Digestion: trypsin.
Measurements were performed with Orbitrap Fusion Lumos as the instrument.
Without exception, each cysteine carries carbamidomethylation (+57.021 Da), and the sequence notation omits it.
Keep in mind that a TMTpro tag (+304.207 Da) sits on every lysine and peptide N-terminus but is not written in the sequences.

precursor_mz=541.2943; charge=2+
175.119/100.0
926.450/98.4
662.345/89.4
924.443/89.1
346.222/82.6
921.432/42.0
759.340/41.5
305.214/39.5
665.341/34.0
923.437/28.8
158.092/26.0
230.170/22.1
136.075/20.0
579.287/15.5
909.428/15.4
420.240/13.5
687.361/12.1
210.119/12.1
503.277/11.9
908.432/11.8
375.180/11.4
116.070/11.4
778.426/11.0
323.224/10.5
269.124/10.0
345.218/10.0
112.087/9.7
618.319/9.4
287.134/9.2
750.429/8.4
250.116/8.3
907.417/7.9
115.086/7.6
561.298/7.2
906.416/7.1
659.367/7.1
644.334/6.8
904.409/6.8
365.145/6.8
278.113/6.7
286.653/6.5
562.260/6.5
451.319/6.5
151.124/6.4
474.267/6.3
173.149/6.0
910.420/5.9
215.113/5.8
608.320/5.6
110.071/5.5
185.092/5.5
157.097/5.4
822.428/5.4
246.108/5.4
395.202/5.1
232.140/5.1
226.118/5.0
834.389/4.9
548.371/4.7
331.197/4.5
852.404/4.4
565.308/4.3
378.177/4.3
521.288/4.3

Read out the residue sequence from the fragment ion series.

The precursor's neutral mass is 1080.574 Da, given m/z 541.2943 and charge 2+.

The y ions, taken from the C-terminus, build up from water plus a proton (19.018):
y1 175.119: +156.101 = R
y(n) 474.267: +299.148 = maybe L/I + W; order not shown
y(n) 561.298: +87.031 = S
y(n) 662.345: +101.047 = T
The whole peptide (MH+) lies 419.24 above the last y ion, matching D with the terminal +304.21

Beginning at a proton (1.007), read the b ions from the N-terminus:
b1 420.240: +419.233 = D with the terminal +304.21
b2 521.288: +101.048 = T
b3 608.320: +87.032 = S
b4 665.341: +57.021 = G
b5 778.426: +113.085 = L/I
MH+ - H2O - last b ion: 285.14 = maybe E + R, or V + W; order not shown

The complement of y 175.119 lies 129.04 from b 778.426: E

The match is DTSGLER (calculated mass 1080.574 Da). Caveat: nothing in these steps tells L from I.

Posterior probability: 0.99
Peak annotations:
m/z 112.087: imm R-NH3
m/z 158.092: y1-NH3
m/z 175.119: y1
m/z 246.108: internal TSG
m/z 287.134: y2-NH3
m/z 305.214: whole tag
m/z 420.240: b1
m/z 474.267: y4
m/z 503.277: b2-H2O
m/z 521.288: b2
m/z 561.298: y5
m/z 608.320: b3
m/z 644.334: y6-H2O
m/z 662.345: y6
m/z 665.341: b4
m/z 750.429: a5
m/z 778.426: b5